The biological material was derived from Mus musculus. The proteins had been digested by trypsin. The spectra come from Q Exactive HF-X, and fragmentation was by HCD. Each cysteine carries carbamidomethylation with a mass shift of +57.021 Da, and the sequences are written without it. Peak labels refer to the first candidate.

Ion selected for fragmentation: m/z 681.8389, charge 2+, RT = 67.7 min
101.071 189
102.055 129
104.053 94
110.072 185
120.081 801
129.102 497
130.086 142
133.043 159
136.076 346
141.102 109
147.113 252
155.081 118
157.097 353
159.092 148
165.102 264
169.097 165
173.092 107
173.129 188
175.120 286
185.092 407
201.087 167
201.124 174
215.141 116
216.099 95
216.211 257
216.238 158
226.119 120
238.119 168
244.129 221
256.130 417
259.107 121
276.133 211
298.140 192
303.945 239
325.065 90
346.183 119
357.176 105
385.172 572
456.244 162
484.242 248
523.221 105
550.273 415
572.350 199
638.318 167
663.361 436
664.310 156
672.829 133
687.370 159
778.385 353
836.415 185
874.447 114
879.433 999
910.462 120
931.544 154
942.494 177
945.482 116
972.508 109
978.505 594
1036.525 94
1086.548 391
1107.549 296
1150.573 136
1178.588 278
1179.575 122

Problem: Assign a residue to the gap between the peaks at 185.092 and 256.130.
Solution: Spacing 71.038 -> alanine (A), residue mass 71.037.

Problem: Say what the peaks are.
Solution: y1 +R (175.12), y3 +GN (346.18), y5 +GF (550.27), y6 +I (663.36), y7 +D (778.39), y8 +T (879.43), y9 +V (978.51), y10 +E (1107.55), y11 +A (1178.59), y12 2+ +P (638.32), b2 +SP (185.09), b3 +A (256.13), b4 +E (385.17), b5 +V (484.24), b3-H2O (238.12), a2 (157.10), a4 (357.18), a5 (456.24), precursor-H2O 2+ (672.83), internal-PA-CO (141.10), internal-PA (169.10), internal-AE-CO (173.09), internal-VT-CO (173.13), internal-AE (201.09), internal-VT (201.12), internal-PAE (298.14), imm E (102.06), imm F (120.08)

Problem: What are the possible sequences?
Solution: SPAEVTDIGFGNR
Conf.: very high

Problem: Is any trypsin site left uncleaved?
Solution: It has none.